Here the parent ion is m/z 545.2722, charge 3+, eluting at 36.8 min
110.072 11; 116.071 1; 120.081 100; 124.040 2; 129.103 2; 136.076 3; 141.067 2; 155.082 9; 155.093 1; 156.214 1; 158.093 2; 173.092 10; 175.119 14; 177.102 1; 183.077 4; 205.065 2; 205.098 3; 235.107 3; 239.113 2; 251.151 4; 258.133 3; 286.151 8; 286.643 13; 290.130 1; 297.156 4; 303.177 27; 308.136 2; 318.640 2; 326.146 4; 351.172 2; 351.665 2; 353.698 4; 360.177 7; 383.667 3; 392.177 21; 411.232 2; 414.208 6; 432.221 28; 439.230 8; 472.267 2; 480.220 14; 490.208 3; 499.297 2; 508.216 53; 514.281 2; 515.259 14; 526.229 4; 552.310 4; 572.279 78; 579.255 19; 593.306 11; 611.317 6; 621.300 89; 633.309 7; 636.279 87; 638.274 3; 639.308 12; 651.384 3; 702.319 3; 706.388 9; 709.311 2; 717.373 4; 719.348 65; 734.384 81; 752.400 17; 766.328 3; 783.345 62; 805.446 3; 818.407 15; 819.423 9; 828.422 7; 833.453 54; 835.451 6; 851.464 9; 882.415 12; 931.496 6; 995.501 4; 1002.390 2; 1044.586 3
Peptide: EASTHLLVFGM(ox)EQR, near certain, 99%
Elemental formula: C70H112N20O23S | Calculated monoisotopic mass: 1632.7930 Da | Precursor error: +1.1 ppm | Cleavages seen: 10 of 13 | Residues whose order the peaks leave open: E1-A2, S3-H5
Fragment matches: 110.072: immonium H, 120.081: immonium F, 158.093: y1-NH3, 173.092: a2, 175.119: y1, 177.102: internal FG-CO, 183.077: b2-H2O, 205.065: internal GM(ox), 205.098: internal FG, 239.113: internal TH, 251.151: internal HL, 258.133: y4-CH4SO++, 286.151: y2-NH3, 286.643: y5-CH4SO++, 290.130: y4++, 303.177: y2, 308.136: internal STH-H2O, 318.640: y5++, 326.146: internal STH, 360.177: y6-CH4SO++, 383.667: y6-NH3++, 392.177: y6++, 414.208: y3-H2O, 432.221: y3, 439.230: internal STHL, 508.216: b5-H2O, 515.259: y4-CH4SO, 526.229: b5, 572.279: y5-CH4SO, 579.255: y4, 611.317: a6, 621.300: b6-H2O, 636.279: y5, 639.308: b6, 717.373: y12++, 719.348: y6-CH4SO, 734.384: b7-H2O, 752.400: b7, 766.328: y6-NH3, 783.345: y6, 833.453: b8-H2O, 851.464: b8, 882.415: y7, 931.496: y8-CH4SO, 995.501: y8, 1044.586: y9-CH4SO

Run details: Material from Homo sapiens was analysed. Note that fragmentation was by HCD.